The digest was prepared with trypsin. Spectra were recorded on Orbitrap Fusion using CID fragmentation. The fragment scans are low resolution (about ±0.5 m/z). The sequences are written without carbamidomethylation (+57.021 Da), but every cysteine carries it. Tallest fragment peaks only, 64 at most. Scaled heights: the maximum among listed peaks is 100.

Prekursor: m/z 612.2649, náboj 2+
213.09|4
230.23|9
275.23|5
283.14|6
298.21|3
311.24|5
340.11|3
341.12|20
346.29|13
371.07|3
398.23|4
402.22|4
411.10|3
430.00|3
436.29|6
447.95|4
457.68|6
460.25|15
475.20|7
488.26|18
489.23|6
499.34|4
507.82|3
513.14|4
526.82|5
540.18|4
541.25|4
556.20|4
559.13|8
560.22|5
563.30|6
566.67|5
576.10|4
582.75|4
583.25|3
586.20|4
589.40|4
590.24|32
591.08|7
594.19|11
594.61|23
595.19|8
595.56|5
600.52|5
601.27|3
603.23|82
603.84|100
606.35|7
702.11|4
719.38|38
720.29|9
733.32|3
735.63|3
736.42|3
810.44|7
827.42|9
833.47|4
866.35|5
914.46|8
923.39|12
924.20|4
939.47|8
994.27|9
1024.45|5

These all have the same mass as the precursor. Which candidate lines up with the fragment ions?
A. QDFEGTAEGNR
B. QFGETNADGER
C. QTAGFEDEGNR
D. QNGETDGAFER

Best fit: C
The b and y ions that match come to 3 for A, 2 for B, 8 for C and 3 for D.

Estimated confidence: secure
Ions assigned:
m/z 213.09: b2-NH3
m/z 230.23: b2
m/z 283.14: b3-H2O
m/z 340.11: b4-H2O
m/z 341.12: b4-NH3
m/z 346.29: y3
m/z 475.20: y4
m/z 488.26: b5-NH3
m/z 489.23: b5-NH3 isotope
m/z 590.24: y5
m/z 591.08: y5 isotope
m/z 603.23: p-H2O 2+
m/z 719.38: y6
m/z 720.29: y6 isotope
m/z 866.35: y7
m/z 923.39: y8
m/z 924.20: y8 isotope
m/z 994.27: y9